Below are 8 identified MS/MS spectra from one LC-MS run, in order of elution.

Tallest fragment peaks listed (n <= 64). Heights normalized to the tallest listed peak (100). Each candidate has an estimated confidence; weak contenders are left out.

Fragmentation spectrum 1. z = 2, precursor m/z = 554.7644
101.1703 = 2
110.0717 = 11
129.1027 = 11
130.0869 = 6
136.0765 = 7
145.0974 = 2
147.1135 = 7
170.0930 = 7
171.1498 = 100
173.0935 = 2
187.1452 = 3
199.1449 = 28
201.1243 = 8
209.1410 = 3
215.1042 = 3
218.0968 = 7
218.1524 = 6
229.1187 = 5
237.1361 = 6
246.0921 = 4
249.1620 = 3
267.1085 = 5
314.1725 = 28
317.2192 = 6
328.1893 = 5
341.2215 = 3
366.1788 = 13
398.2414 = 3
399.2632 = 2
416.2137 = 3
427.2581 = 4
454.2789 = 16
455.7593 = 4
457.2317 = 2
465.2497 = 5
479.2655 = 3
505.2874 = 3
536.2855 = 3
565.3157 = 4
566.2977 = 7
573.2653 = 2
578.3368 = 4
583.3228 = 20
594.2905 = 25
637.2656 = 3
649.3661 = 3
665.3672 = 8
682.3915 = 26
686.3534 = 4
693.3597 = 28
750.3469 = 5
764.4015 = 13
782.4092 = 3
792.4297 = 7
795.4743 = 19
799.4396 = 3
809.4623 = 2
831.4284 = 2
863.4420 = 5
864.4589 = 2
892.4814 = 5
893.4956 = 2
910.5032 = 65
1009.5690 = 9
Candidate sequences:
1. NMLLDM[Oxidation]NNK [probable]
Protein match: Small ribosomal subunit protein uS3m (VAR1, P02381)
Peak assignments:
147.1135  y_1
637.2656  y_5
750.3469  y_6
863.4420  y_7
246.0921  b_2
129.1027  y_1-H2O
130.0869  y_1-NH3
573.2653  y_5-CH4SO
686.3534  y_6-CH4SO
799.4396  y_7-CH4SO
218.0968  a_2

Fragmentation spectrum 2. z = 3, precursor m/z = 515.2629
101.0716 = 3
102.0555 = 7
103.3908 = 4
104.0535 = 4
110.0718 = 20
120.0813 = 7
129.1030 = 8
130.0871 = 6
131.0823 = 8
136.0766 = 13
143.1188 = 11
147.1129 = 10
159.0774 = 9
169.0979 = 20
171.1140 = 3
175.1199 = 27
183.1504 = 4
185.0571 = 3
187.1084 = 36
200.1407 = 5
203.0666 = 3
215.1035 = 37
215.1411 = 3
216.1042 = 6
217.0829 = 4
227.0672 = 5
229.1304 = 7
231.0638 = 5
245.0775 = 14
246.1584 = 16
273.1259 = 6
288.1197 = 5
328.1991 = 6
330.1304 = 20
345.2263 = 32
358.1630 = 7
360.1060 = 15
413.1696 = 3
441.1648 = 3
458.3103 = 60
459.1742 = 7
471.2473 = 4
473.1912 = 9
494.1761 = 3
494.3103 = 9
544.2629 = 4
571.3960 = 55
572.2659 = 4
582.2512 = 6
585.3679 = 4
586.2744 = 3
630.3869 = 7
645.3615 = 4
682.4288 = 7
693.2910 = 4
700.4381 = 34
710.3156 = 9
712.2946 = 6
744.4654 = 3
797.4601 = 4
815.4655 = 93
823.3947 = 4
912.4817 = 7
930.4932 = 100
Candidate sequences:
1. [Gln->pyro-Glu]-QDGGTNLMLHPLHK [probable]
Protein match: Oxaloacetate tautomerase FMP41, mitochondrial (FMP41, P53889)
Peak assignments:
147.1129  y_1
494.3103  y_4
744.4654  y_6
227.0672  b_2
129.1030  y_1-H2O
130.0871  y_1-NH3
101.0716  imm(Q)
104.0535  imm(M)
110.0718  imm(H)

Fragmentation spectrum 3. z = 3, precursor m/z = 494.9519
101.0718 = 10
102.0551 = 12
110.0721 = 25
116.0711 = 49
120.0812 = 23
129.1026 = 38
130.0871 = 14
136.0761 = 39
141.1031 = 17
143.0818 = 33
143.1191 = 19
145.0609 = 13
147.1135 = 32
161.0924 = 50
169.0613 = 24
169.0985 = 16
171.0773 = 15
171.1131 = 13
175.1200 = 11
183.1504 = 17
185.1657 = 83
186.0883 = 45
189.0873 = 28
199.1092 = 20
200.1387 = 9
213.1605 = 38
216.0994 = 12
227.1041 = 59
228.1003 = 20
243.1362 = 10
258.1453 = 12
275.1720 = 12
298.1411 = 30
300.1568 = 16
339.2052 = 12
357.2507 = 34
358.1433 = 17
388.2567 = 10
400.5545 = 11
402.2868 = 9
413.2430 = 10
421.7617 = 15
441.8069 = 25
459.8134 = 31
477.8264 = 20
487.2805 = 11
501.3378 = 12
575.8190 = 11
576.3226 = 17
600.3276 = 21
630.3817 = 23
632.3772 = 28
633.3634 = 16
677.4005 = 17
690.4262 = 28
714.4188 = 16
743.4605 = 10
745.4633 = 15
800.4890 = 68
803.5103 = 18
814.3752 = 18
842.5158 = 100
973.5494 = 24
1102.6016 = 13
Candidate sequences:
1. LVAPEMPLTEVRK [secure]
Protein match: Large ribosomal subunit protein uL24m (MRPL40, P36534)
Peak assignments:
147.1135  y_1
402.2868  y_3
632.3772  y_5
745.4633  y_6
842.5158  y_7
421.7617  y_7++
973.5494  y_8
487.2805  y_8++
1102.6016  y_9
600.3276  y_10++
400.5545  y_10+++
213.1605  b_2
129.1026  y_1-H2O
130.0871  y_1-NH3
413.2430  y_7-NH3++
185.1657  a_2
298.1411  internal APE
358.1433  internal PEM
102.0551  imm(E)

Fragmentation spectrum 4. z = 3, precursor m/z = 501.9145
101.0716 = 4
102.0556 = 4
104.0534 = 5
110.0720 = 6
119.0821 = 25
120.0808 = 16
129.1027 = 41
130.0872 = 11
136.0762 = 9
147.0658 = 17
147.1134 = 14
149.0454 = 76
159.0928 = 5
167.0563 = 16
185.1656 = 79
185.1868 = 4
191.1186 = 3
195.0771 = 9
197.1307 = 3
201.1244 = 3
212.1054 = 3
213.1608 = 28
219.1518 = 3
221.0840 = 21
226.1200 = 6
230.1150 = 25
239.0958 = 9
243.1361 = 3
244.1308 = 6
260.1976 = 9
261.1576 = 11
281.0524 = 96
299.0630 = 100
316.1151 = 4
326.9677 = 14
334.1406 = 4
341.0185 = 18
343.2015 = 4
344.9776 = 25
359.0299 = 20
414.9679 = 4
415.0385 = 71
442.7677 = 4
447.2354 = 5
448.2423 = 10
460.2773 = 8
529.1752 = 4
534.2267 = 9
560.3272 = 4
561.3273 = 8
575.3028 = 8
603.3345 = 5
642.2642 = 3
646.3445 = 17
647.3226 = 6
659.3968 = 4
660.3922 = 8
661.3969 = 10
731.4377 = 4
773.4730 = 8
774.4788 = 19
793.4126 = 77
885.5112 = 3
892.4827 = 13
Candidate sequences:
1. M[Oxidation]HEDIMKDLLDK [probable]
2. MHEDIM[Oxidation]KDLLDK [outside chance]
Protein match: Large ribosomal subunit protein mL61 (MRP49, P32388)
Peak assignments for the leading candidate:
147.1134  y_1
603.3345  y_5
731.4377  y_6
529.1752  b_4
642.2642  b_5
129.1027  y_1-H2O
130.0872  y_1-NH3
244.1308  y_2-H2O
102.0556  imm(E)
104.0534  imm(M)
110.0720  imm(H)
Likely co-fragmented peptide: TQIVLWNK (2+, m/z 501.29): b_2 230.1150, y_2 261.1576, b_3 343.2015, y_3 447.2354, y_4 560.3272, y_5 659.3968

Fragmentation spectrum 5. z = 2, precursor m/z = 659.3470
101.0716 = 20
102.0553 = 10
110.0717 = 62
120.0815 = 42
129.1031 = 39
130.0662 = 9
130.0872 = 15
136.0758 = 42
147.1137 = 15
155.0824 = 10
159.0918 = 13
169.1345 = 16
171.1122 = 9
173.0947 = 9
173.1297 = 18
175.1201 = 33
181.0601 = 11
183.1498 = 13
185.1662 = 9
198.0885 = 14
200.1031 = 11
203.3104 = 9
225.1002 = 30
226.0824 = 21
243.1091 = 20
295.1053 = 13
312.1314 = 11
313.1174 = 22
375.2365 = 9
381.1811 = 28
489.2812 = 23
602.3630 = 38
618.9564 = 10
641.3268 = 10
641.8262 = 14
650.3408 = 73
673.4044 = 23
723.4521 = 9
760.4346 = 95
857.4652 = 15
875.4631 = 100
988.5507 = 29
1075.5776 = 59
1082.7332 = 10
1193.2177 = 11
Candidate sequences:
1. QNSLDSALNSIR [secure]
Protein match: Sigma-like sequence protein 1, mitochondrial (SLS1, P42900)
Peak assignments:
175.1201  y_1
375.2365  y_3
489.2812  y_4
602.3630  y_5
673.4044  y_6
760.4346  y_7
875.4631  y_8
988.5507  y_9
1075.5776  y_10
243.1091  b_2
225.1002  b_2-H2O
226.0824  b_2-NH3
312.1314  b_3-H2O
313.1174  b_3-NH3
101.0716  a_1
650.3408  parent-H2O++

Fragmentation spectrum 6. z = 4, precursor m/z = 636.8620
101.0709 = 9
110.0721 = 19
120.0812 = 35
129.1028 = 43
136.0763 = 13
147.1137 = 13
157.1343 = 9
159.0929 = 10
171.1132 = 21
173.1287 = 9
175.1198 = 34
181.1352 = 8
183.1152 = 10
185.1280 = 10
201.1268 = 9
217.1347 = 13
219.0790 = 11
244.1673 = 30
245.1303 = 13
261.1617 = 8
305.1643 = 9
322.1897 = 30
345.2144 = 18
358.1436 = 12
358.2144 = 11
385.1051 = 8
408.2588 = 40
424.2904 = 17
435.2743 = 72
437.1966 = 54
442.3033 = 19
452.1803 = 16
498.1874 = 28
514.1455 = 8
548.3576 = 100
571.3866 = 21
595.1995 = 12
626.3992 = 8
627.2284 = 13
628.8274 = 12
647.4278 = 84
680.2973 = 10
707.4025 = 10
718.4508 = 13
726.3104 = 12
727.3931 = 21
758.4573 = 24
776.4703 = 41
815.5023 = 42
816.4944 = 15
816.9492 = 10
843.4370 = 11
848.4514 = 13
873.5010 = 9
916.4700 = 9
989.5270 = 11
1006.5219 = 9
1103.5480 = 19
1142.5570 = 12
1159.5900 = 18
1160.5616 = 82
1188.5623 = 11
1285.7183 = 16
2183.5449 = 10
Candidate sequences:
1. KVITPSSTVAM[Oxidation]KPMELPFIITPK [probable]
2. KVITPSSTVAMKPM[Oxidation]ELPFIITPK [outside chance]
Protein match: Carnitine O-acetyltransferase, mitochondrial (CAT2, P32796)
Peak assignments for the leading candidate:
147.1137  y_1
244.1673  y_2
345.2144  y_3
571.3866  y_5
718.4508  y_6
815.5023  y_7
408.2588  y_7++
1285.7183  y_11
707.4025  y_12++
442.3033  b_4
626.3992  b_6
129.1028  y_1-H2O
424.2904  b_4-H2O
358.1436  internal PME
358.2144  internal LPF
120.0812  imm(F)

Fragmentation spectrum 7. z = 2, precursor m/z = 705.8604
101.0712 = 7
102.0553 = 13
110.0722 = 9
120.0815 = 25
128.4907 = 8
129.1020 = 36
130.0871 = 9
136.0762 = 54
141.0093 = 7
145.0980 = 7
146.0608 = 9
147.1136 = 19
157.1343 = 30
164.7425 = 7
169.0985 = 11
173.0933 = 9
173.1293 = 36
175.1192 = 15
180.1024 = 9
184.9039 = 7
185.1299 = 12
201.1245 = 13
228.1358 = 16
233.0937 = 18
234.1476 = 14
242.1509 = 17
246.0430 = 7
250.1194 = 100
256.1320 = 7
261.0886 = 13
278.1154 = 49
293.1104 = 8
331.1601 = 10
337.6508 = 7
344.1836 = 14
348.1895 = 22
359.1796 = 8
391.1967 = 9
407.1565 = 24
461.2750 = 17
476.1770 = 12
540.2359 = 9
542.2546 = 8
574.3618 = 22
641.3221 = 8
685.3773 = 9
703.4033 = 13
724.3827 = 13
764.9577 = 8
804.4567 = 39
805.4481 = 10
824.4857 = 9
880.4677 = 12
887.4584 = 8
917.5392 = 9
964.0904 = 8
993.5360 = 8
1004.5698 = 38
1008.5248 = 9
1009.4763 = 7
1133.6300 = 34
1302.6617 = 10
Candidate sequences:
1. NYESITELLNSK [secure]
Protein match: Cruciform cutting endonuclease 1, mitochondrial (CCE1, Q03702)
Peak assignments:
147.1136  y_1
234.1476  y_2
348.1895  y_3
461.2750  y_4
574.3618  y_5
703.4033  y_6
804.4567  y_7
917.5392  y_8
1004.5698  y_9
278.1154  b_2
407.1565  b_3
129.1020  y_1-H2O
130.0871  y_1-NH3
331.1601  y_3-NH3
261.0886  b_2-NH3
476.1770  b_4-H2O
250.1194  a_2
173.1293  internal SI-CO
201.1245  internal SI
228.1358  internal LN
344.1836  internal ITE
102.0553  imm(E)
136.0762  imm(Y)

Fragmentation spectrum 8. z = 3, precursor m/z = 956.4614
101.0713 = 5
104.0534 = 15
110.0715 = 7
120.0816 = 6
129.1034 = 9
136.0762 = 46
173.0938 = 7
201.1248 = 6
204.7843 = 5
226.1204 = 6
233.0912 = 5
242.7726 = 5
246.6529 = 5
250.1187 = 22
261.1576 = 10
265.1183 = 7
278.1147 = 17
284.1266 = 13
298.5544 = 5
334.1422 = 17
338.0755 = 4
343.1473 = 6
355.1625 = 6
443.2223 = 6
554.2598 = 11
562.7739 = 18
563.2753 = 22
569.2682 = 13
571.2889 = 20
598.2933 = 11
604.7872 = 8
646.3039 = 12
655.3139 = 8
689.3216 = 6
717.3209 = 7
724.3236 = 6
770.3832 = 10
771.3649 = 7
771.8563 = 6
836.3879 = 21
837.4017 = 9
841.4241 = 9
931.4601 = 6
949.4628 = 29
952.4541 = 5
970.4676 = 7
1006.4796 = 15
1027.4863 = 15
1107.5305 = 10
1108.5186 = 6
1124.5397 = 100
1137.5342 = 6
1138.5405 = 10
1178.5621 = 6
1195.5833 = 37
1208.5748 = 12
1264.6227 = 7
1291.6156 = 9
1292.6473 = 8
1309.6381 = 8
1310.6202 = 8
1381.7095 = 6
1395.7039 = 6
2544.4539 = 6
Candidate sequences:
1. NYSDKDIIGMATYSIAPGEAAQYFNK [secure]
Protein match: Cytochrome c oxidase assembly protein COX11, mitochondrial (COX11, P19516)
Peak assignments:
261.1576  y_2
571.2889  y_4
770.3832  y_6
841.4241  y_7
970.4676  y_8
1027.4863  y_9
1124.5397  y_10
562.7739  y_10++
1195.5833  y_11
598.2933  y_11++
1395.7039  y_13
931.4601  y_17++
278.1147  b_2
836.3879  b_7
949.4628  b_8
1006.4796  b_9
1137.5342  b_10
569.2682  b_10++
1208.5748  b_11
604.7872  b_11++
655.3139  b_12++
129.1034  y_1-H2O
554.2598  y_4-NH3
952.4541  y_8-H2O
1107.5305  y_10-NH3
1178.5621  y_11-NH3
1291.6156  b_12-H2O
646.3039  b_12-H2O++
771.3649  b_14-H2O++
771.8563  b_14-NH3++
250.1187  a_2
173.0938  internal AT
201.1248  internal SI
226.1204  internal APG
265.1183  internal TY
284.1266  internal PGE
355.1625  internal APGE
101.0713  imm(Q)
104.0534  imm(M)
120.0816  imm(F)
136.0762  imm(Y)
563.2753  y_10++ M+1

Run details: The sample was obtained from Saccharomyces cerevisiae. Conditions of this sample: material: mitochondria; genotype: wild type; method: Orbitrap Exploris 480, DDA positive mode. The proteins were cleaved with trypsin. Frag. method: HCD.